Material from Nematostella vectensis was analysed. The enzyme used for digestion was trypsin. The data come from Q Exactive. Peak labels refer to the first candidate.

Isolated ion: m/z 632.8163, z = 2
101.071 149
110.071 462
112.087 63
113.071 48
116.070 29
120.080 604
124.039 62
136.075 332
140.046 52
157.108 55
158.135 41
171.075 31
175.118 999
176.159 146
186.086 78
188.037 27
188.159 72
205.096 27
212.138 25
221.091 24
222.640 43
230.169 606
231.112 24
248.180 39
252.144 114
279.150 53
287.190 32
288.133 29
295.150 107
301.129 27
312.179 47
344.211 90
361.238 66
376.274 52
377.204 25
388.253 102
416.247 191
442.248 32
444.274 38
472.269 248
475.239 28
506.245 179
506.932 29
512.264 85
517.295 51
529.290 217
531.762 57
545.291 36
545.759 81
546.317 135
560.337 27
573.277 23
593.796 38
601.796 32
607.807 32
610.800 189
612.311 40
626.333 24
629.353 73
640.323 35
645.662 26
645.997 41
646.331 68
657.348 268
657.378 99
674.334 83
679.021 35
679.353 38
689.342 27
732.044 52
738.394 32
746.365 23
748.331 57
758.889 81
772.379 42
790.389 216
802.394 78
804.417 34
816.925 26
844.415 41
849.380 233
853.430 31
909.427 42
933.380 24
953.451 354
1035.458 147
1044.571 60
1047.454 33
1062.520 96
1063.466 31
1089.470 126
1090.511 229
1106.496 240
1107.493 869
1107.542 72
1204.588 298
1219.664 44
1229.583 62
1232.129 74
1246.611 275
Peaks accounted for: 175.12 y1 +R; 312.18 y2 +H; 475.24 y3 +Y; 748.33 y6 +DGT; 849.38 y7 +T; 416.25 b1 +[TMT6plex]-W; 517.30 b2 +T; 689.34 b4 +DG; 790.39 b5 +T; 953.45 b6 +Y; 1090.51 b7 +H; 545.76 b7 2+; 157.11 y1-H2O; 295.15 y2-NH3; 772.38 b5-H2O; 388.25 a1; 1062.52 a7; 110.07 immonium H; 112.09 immonium R-NH3; 136.08 immonium Y; 230.17 tag ion
Best candidate: [TMT6plex]-WTDGTYHR
Est. probability: 0.98
Alternative assignments: n/a
Elemental formula: C54[13C]4H82N15[15N]O16 | Cleavages seen: 6 of 7 | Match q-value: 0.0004 | Precursor neutral mass: 1263.618 Da | Order not shown by the fragments: D3-G4